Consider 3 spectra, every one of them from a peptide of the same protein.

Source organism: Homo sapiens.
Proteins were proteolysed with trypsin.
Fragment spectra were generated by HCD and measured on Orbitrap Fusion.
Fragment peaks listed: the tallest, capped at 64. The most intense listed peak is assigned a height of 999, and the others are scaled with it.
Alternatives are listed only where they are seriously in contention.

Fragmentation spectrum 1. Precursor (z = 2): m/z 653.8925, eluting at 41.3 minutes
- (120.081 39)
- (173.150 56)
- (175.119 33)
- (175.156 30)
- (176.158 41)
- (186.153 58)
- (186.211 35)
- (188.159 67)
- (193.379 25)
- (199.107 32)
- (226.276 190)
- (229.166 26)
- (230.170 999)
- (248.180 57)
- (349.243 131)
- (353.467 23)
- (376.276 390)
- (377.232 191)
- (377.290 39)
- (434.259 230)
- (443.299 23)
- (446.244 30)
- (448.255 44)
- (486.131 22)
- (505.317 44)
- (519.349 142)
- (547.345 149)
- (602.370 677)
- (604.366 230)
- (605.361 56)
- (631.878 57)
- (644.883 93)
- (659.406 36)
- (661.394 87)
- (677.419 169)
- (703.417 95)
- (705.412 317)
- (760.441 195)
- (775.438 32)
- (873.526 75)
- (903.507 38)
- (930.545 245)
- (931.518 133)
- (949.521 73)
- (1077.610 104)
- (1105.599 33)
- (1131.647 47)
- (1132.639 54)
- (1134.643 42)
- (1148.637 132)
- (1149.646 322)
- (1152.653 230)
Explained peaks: 120.081 (F immonium), 199.107 (internal-TP), 230.170 (whole tag), 349.243 (a1), 376.276 (y1), 434.259 (b2), 505.317 (y2), 519.349 (a3), 547.345 (b3), 602.370 (y3), 604.366 (b4), 644.883 (precursor-H2O²⁺), 677.419 (a5), 703.417 (y4), 705.412 (b5), 760.441 (y5), 873.526 (y6), 903.507 (a7), 930.545 (y7), 931.518 (b7)
Peptide: [+229.1629]-FGLGTPEK[+229.1629]
Match probability: 99%

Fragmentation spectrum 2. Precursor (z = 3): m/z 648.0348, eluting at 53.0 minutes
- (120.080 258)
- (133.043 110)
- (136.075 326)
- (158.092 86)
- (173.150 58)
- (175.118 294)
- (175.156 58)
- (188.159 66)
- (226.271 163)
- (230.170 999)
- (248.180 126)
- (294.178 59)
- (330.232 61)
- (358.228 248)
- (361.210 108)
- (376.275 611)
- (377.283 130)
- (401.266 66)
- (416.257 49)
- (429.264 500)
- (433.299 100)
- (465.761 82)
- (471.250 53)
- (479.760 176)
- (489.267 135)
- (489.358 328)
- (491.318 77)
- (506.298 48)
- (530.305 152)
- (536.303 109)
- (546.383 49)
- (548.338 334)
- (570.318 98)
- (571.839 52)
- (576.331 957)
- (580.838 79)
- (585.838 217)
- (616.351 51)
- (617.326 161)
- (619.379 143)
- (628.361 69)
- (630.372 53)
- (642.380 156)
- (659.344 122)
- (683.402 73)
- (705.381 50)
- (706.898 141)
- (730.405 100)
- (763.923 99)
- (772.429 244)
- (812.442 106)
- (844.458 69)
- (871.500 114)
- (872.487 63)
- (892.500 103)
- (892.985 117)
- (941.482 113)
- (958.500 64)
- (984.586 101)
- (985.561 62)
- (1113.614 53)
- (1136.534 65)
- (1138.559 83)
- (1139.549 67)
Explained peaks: 158.092 (y1-NH3), 175.118 (y1), 230.170 (whole tag), 294.178 (b3²⁺), 416.257 (y4), 471.250 (b6-NH3²⁺), 479.760 (b6²⁺), 530.305 (y5), 536.303 (b7²⁺), 570.318 (b3-NH3), 585.838 (b8²⁺), 642.380 (b9²⁺), 659.344 (y6), 683.402 (b4-NH3), 706.898 (b10²⁺), 763.923 (b11²⁺), 772.429 (y7), 812.442 (b5-NH3), 871.500 (y8), 941.482 (b6-NH3), 958.500 (b6), 984.586 (y9), 1113.614 (y10)
Peptide: [+229.1629]-SNRLEELVLENAGLR
Match probability: 99%

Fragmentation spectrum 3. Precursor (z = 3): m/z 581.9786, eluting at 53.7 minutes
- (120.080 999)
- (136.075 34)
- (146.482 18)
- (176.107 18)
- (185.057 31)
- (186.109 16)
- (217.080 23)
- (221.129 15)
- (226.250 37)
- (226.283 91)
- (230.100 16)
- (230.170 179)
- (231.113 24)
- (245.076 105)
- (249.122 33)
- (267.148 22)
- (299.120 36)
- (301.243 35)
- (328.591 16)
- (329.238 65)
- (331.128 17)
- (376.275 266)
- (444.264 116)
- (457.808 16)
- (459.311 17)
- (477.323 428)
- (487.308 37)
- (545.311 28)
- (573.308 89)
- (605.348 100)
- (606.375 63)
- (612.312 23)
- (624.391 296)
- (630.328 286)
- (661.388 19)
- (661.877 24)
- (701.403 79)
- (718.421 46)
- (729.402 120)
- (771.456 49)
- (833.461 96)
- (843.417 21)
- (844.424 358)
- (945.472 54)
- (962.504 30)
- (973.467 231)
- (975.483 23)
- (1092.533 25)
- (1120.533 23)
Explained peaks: 120.080 (F immonium), 217.080 (internal-DE-CO), 221.129 (internal-FT-CO), 230.170 (whole tag), 231.113 (internal-FT-H2O), 245.076 (internal-DE), 249.122 (internal-FT), 301.243 (a1), 329.238 (b1), 376.275 (y1), 444.264 (b2), 459.311 (y2-H2O), 477.323 (y2), 545.311 (a3), 573.308 (b3), 606.375 (y3-H2O), 612.312 (b4-H2O), 624.391 (y3), 630.328 (b4), 701.403 (a5), 729.402 (b5), 771.456 (y4), 844.424 (b6), 945.472 (a7), 973.467 (b7), 1092.533 (a8), 1120.533 (b8)
Peptide: [+229.1629]-VDEGVDEFFTK[+229.1629]
Match probability: 99%

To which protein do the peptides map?
F-actin-uncapping protein LRRC16A (CARMIL1, Q5VZK9).

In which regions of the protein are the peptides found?
SNRLEELVLENAGLR (245-259), VDEGVDEFFTK (1022-1032), FGLGTPEK (1224-1231).

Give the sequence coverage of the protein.
The coverage comes to 34 of 1371 residues, or 2%.